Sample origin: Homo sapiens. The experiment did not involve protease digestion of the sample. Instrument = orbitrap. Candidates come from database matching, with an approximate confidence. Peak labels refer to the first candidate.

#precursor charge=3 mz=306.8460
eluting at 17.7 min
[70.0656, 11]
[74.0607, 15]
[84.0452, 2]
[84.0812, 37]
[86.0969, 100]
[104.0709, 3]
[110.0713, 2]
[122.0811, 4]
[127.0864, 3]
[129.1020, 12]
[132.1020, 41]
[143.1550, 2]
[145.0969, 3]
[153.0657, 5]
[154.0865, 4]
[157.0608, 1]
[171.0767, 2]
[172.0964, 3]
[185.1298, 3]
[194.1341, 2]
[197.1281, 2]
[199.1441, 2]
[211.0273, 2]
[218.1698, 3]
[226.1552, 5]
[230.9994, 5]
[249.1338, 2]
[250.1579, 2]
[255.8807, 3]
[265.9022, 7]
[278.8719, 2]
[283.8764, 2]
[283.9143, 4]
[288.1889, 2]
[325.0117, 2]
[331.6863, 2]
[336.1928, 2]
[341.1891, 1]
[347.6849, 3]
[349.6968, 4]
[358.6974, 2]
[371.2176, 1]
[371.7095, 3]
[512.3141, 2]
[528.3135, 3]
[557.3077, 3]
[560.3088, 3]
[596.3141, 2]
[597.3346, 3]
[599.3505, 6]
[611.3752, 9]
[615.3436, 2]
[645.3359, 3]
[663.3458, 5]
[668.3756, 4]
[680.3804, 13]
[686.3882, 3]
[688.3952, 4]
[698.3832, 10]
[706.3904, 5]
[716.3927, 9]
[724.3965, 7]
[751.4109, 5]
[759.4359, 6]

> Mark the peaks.
imm(P) at 70.0656 | imm(T) at 74.0607 | imm(K-NH3) at 84.0812 | imm(L/I) at 86.0969 | y1 at 132.1020 | y2-H2O at 185.1298 | b2 at 226.1552 | b7-H2O^2 at 349.6968 | b7^2 at 358.6974 | b5 at 528.3135 | b6-H2O at 597.3346 | b6 at 615.3436 | a7 at 688.3952 | b7-H2O at 698.3832 | b7 at 716.3927

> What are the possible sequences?
KPKSSSTAL [98%]